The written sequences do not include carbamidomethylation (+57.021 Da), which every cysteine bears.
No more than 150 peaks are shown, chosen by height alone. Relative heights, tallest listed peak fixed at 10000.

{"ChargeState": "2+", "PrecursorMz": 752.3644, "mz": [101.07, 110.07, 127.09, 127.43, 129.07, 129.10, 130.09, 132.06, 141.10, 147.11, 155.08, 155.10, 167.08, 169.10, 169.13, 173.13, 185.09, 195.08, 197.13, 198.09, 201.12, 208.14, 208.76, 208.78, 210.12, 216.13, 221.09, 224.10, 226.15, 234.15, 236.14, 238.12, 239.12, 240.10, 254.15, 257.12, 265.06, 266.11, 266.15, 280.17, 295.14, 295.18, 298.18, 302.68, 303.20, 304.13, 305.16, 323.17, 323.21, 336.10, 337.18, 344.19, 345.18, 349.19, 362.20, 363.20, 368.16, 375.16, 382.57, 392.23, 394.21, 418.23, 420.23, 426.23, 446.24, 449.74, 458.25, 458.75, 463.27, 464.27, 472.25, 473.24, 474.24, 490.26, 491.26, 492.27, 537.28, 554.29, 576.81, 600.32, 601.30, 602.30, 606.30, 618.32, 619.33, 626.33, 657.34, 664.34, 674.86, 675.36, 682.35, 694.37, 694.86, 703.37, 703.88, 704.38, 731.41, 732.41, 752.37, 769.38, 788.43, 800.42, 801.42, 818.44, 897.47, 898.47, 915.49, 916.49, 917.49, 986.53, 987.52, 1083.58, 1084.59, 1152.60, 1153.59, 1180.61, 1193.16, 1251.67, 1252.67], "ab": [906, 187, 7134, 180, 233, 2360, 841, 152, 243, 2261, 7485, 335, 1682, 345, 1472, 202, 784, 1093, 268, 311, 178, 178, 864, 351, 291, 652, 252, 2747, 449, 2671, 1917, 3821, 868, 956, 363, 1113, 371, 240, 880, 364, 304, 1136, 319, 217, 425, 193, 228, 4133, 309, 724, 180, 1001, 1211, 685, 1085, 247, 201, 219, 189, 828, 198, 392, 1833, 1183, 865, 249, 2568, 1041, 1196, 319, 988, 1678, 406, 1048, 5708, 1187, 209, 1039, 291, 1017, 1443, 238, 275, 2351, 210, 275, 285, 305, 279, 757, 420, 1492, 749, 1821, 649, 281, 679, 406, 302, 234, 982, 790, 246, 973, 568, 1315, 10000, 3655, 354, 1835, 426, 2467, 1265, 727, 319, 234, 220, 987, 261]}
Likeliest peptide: GPVS(ph)PAPSIQQQSK
Est. probability: 99%
Lower-ranked matches: none
Modifications: phosphorylation on S4
Share of listed intensity explained: 78%
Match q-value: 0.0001
From protein: MIF4G domain-containing protein (NCU07868, U9WGE0)
Organism: Neurospora crassa
Observed mass: 1502.714 Da
Order taken from the database: G1-P2
Fragment annotation: y1 (147.11), y2 (234.15), y3 (362.20), y4 (490.26), y5 (618.32), y6 (731.41), y7 (818.44), y8 (915.49), y8++ (458.25), y9 (986.53), y10 (1083.58), b2 (155.08), b3 (254.15), y1-H2O (129.10), y1-NH3 (130.09), y2-H2O (216.13), y3-H2O (344.19), y3-NH3 (345.18), y4-H2O (472.25), y4-NH3 (473.24), y5-H2O (600.32), y5-NH3 (601.30), y7-H2O (800.42), y8-NH3 (898.47), y8-NH3++ (449.74), y11-H3PO4 (1152.60), y11-H3PO4++ (576.81), y12-H3PO4 (1251.67), y13-H3PO4++ (674.86), b3-H2O (236.14), b4-H3PO4 (323.17), b5-H3PO4 (420.23), b6-H3PO4 (491.26), b9-H3PO4 (788.43), a2 (127.09), a3 (226.15), prec-H3PO4++ (703.37), internal-PA-CO (141.10), internal-PS-H2O (167.08), internal-PA (169.10), internal-PV-CO (169.13), internal-SI-CO (173.13), internal-PS (185.09), internal-PV (197.13), internal-SI (201.12), internal-QQ (257.12), internal-S(ph)P (265.06), internal-PAP (266.15), internal-PSI-H2O (280.17), internal-PSI (298.18), internal-S(ph)PA (336.10), internal-PSIQ (426.23), internal-PSIQQ (554.29), internal-PSIQQQ (682.35), imm(Q) (101.07), y3 isotope (363.20), y8++ isotope (458.75), y4-NH3 isotope (474.24), b6-H3PO4 isotope (492.27), y5-NH3 isotope (602.30), y5 isotope (619.33), y6 isotope (732.41), y7-H2O isotope (801.42), y8 isotope (916.49), y8 2nd isotope (917.49), y9 isotope (987.52), y10 isotope (1084.59), y12-H3PO4 isotope (1252.67)

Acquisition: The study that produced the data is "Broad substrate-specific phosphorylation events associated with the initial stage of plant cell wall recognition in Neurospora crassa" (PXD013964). The sample was obtained from Neurospora crassa. Protease used: trypsin. The measurements were made on Q Exactive.